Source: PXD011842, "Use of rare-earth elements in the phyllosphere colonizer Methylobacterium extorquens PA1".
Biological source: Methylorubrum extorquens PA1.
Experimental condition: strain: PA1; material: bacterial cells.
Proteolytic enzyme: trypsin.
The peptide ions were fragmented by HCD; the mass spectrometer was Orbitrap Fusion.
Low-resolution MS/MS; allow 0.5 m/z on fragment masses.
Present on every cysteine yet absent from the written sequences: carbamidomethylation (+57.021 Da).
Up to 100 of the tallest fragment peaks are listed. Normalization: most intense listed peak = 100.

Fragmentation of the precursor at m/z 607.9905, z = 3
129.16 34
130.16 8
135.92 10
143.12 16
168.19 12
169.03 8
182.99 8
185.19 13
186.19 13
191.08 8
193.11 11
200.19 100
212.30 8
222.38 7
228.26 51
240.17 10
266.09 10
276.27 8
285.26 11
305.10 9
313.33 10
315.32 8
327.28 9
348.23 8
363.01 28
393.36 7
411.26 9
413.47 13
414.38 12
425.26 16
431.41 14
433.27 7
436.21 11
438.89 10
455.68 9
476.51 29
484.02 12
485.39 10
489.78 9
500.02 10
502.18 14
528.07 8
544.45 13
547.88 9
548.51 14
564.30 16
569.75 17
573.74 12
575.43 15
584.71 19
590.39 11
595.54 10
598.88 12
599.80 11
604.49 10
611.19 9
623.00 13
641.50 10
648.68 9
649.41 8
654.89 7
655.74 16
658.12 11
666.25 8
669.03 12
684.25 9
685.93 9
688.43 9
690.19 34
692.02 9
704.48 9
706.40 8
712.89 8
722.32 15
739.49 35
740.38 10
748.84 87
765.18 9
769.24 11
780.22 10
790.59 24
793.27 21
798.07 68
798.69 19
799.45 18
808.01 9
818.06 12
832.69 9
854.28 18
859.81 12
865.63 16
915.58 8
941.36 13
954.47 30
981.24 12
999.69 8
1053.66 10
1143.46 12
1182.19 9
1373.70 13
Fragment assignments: {"476.51": "y4", "575.43": "y5", "704.48": "y6", "954.47": "y8", "1053.66": "y9", "655.74": "y11++", "684.25": "y12++", "748.84": "y13++", "798.07": "y14++", "228.26": "b2", "327.28": "b3", "641.50": "b6", "129.16": "y1-H2O", "739.49": "y13-H2O++", "200.19": "a2"}
Leading candidate: NLVEGQKVSYEVLTDK [0.99]
Modified residues: none | Chemical formula: C80H132N20O28 | Error: -1.3 ppm | Explained intensity: 34% | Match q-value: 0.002 | Neutral mass: 1820.950 Da | Order taken from the database: N1-L2, S9-Y10, L13-K16